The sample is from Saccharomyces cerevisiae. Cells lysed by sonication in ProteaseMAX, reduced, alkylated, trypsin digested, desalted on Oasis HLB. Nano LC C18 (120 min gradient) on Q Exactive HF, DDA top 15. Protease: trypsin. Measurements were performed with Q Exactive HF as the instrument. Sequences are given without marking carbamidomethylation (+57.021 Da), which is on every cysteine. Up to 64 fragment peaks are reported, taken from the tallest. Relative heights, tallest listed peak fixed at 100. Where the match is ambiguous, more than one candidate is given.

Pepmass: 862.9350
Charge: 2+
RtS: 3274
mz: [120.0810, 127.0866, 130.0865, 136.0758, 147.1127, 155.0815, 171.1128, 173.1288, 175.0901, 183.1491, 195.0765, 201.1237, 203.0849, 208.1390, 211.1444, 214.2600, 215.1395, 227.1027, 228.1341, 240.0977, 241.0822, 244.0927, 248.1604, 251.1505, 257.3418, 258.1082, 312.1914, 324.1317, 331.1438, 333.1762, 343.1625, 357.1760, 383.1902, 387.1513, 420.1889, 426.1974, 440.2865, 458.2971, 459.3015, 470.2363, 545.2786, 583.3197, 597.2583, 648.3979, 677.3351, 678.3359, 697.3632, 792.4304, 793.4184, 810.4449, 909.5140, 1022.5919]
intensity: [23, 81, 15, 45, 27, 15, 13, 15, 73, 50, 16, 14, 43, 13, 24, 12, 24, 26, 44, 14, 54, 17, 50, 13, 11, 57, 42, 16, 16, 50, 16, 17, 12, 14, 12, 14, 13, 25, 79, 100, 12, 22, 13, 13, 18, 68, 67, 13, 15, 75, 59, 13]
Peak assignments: 147.1127 [y1], 333.1762 [y3], 470.2363 [y4], 583.3197 [y5], 697.3632 [y6], 810.4449 [y7], 909.5140 [y8], 1022.5919 [y9], 203.0849 [b2], 331.1438 [b3], 130.0865 [y1-NH3], 792.4304 [y7-H2O], 793.4184 [y7-NH3], 175.0901 [a2], 324.1317 [internal-HGE], 357.1760 [internal-ENL], 387.1513 [internal-QEE], 440.2865 [internal-NLVL]
Top candidate: AMQEENLVLNLHGEK (secure, 99%)
Chemical formula: C73H121N21O25S; Calculated monoisotopic mass: 1723.8563 Da; From protein: Dihydroorotase (URA4, P20051); Position in protein: 126-140; Taxon: Saccharomyces cerevisiae; Precursor neutral mass: 1723.855 Da; Residues the ladder does not order: A1-M2, E4-N6, G13-E14